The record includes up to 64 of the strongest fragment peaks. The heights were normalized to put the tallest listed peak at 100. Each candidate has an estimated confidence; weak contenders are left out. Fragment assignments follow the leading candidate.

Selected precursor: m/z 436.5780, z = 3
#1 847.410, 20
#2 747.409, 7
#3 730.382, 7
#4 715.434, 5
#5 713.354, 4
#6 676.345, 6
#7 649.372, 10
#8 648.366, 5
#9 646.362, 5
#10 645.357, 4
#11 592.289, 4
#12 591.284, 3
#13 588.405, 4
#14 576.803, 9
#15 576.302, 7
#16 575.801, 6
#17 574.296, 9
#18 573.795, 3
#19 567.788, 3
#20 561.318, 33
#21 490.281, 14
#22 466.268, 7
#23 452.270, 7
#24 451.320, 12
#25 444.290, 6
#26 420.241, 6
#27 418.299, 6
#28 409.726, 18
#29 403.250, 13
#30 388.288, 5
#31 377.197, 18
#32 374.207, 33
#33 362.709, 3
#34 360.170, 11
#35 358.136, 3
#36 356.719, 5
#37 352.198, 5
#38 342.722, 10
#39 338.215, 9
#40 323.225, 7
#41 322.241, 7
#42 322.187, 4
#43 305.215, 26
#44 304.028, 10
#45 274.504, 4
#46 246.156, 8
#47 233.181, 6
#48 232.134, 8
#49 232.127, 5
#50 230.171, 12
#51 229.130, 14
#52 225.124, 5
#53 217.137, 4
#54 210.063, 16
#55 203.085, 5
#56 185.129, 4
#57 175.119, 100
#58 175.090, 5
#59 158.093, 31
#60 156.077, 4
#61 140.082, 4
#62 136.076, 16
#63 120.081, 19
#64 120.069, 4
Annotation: 175.119: y_1, 374.207: b_4^2+, 561.318: y_5, 158.093: y_1-17, 305.215: intact tag, 847.410: y_8, 377.197: y_3, 409.726: b_5^2+, 490.281: y_4, 229.130: y_2-17, 360.170: y_3-17, 246.156: y_2, 466.268: b_6^2+, 730.382: b_4-17, 747.409: b_4, 676.345: y_6, 203.085: internal MA, 175.090: internal MA-28, 185.129: internal AI, 358.136: internal GNDA
Proposed peptide: (tmtpro)-RGNDAIMAR
ID confidence: secure
Molecular formula: C47[13C]7H95N17[15N]2O16S | Monoisotopic mass: 1306.7100 Da | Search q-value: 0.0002 | Taxon: Rattus norvegicus | Order not shown by the fragments: G2-N3

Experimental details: The sample originates from Rattus norvegicus. Proteins were proteolysed with trypsin. Instrument: Q Exactive HF, HCD.